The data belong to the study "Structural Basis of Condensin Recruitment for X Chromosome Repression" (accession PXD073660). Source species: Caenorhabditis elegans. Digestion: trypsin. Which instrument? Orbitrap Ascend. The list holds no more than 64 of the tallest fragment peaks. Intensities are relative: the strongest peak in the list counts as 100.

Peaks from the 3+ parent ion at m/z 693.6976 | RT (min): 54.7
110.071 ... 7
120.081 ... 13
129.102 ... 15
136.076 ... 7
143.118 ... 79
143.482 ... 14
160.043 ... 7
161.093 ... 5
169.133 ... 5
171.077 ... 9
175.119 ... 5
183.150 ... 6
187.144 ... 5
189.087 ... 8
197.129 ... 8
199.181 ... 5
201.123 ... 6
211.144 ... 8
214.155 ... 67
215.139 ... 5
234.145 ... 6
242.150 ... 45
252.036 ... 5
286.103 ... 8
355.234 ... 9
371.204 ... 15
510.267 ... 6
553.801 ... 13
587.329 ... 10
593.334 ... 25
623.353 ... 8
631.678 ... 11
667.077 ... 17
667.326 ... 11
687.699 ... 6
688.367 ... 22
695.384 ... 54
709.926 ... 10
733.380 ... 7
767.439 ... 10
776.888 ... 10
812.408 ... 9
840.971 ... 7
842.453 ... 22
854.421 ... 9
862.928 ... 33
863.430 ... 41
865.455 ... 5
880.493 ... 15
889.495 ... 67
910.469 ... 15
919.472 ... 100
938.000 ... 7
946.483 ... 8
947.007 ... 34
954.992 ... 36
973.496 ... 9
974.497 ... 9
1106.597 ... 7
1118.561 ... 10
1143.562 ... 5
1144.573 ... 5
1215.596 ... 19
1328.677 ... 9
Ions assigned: 234.145 y2 +SK; 371.204 y3 +H; 695.384 y6 +PNI; 842.453 y7 +F; 973.496 y8 +M; 1215.596 y10 +NQ; 1328.677 y11 +I; 776.888 y13^2 +SH; 812.408 y14^2 +A; 862.928 y15^2 +T; 919.472 y16^2 +L; 954.992 y17^2 +A; 242.150 b2 +[Carbamidomethyl]-LA; 355.234 b3 +L; 1106.597 b10; 553.801 b10^2; 129.102 y1-18; 854.421 y15-17^2; 910.469 y16-18^2; 946.483 y17-17^2; 143.118 a1; 214.155 a2; 687.699 parent-18^3; 187.144 internal LT-28; 197.129 internal LT-18; 215.139 internal LT; 110.071 imm. H; 120.081 imm. F; 863.430 y15^2 isotope; 974.497 y8 isotope
Sequences that fit: {"[Carbamidomethyl]-LALTASHINQMFPNIHSK": "75%"}
Observed mass: 2078.071 Da